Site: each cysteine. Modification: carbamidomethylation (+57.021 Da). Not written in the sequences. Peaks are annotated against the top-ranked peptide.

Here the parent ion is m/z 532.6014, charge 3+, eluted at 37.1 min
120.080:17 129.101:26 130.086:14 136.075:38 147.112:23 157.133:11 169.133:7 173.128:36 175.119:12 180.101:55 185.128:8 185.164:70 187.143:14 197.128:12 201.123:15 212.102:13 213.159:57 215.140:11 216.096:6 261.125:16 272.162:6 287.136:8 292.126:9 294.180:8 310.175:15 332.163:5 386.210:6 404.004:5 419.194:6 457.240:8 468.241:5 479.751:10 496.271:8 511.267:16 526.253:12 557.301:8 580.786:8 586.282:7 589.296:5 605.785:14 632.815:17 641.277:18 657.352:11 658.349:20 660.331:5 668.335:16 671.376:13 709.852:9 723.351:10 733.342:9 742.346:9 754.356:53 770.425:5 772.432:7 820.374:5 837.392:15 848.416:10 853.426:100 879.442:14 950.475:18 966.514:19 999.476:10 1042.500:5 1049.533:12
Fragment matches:
  147.112 y1 +K
  294.180 y2 +F
  457.240 y3 +Y
  586.282 y4 +E
  723.351 y5 +H
  837.392 y6 +N
  950.475 y7 +L
  1049.533 y8 +V
  589.296 y9^2 +Q
  632.815 y10^2 +S
  668.335 y11^2 +A
  261.125 b2 +LM(ox)
  332.163 b3 +A
  419.194 b4 +S
  129.101 y1-H2O
  130.086 y1-NH3
  820.374 y6-NH3
  580.786 y9-NH3^2
  733.342 y12-NH3^2
  197.128 b2-CH4SO
  511.267 precursor-CH4SO^3
  120.080 F immonium
  136.075 Y immonium
Leading candidate: LM(ox)ASQVLNHEYFK (firm)
Mass error: +0.6 ppm | Explained intensity: 30% | Source protein: Protein kinase domain-containing protein (CELE_F52B5.2, Q20643) | Protein positions: 281-293 | Protein's organism: Caenorhabditis elegans | Residues the ladder does not order: L1-M2

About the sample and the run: The origin of the sample is Caenorhabditis elegans. Experimental condition: material: embryos; treatment: heat stress (26 °C); extract: GFP-Trap immunoprecipitation. Digestion: trypsin. Run on Orbitrap Exploris 480, fragmented with HCD.